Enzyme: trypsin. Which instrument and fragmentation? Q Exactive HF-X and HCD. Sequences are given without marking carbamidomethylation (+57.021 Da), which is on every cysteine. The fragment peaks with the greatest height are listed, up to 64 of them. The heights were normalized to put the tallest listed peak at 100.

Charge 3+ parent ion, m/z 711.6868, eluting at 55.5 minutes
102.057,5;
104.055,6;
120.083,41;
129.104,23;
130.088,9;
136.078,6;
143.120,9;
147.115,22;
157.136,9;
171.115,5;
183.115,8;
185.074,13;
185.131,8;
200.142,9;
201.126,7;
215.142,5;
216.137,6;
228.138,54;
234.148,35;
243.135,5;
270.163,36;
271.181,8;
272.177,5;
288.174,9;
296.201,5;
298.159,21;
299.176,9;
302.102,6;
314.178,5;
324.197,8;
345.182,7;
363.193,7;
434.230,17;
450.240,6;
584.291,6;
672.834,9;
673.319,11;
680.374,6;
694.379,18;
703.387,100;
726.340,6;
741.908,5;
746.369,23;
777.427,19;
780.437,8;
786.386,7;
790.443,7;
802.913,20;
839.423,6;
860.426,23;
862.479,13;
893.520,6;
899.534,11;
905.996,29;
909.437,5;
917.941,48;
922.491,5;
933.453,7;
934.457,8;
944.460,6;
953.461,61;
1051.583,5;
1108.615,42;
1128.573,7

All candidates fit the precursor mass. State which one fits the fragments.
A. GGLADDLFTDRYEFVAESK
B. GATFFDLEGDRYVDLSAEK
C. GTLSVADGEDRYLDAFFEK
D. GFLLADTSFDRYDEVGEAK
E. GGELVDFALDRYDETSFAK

A
Matches among the b and y ions: 13 for A, 2 for B, 1 for C, 1 for D and 4 for E.

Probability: 99%
Identified fragments:
147.12 → y1+
234.15 → y2+
363.19 → y3+
434.23 → y4+
680.37 → y6+
672.83 → y11++
746.37 → y12++
802.91 → y13++
860.43 → y14++
917.94 → y15++
953.46 → y16++
228.14 → b3+
299.18 → b4+
129.10 → y1-H2O+
130.09 → y1-NH3+
216.14 → y2-H2O+
345.18 → y3-H2O+
944.46 → y16-H2O++
200.14 → a3+
271.18 → a4+
143.12 → int(GL-CO)
157.14 → int(LA-CO)
171.12 → int(GL)
185.13 → int(LA)
302.10 → int(ADD)
102.06 → immonium E
120.08 → immonium F
136.08 → immonium Y